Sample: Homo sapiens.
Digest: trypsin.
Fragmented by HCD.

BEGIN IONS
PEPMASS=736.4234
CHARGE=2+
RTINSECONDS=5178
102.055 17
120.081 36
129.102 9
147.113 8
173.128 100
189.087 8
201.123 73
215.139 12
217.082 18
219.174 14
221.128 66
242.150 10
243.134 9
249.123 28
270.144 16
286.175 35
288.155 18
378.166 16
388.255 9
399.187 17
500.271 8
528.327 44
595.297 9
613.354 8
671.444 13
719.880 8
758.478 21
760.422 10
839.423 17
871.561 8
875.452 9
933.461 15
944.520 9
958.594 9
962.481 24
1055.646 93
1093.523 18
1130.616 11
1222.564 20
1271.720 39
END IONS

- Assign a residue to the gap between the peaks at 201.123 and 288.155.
  Gap 87.032: serine (S), residue mass 87.032.

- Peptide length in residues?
  Its length is 14 residues.

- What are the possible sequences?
  1) TVSEPSLSGLLQIK - almost certain

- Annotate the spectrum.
  Imm-E 102.06; y1-H2O 129.10; y1 147.11; a2 173.13; internal-SE-CO 189.09; b2 201.12; internal-SE 217.08; internal-LQ 242.15; b3-H2O 270.14; b3 288.16; y3 388.26; b4-H2O 399.19; y10++ 528.33; y6 671.44; y7 758.48; y8 871.56; y9 958.59; y10 1055.65; y12 1271.72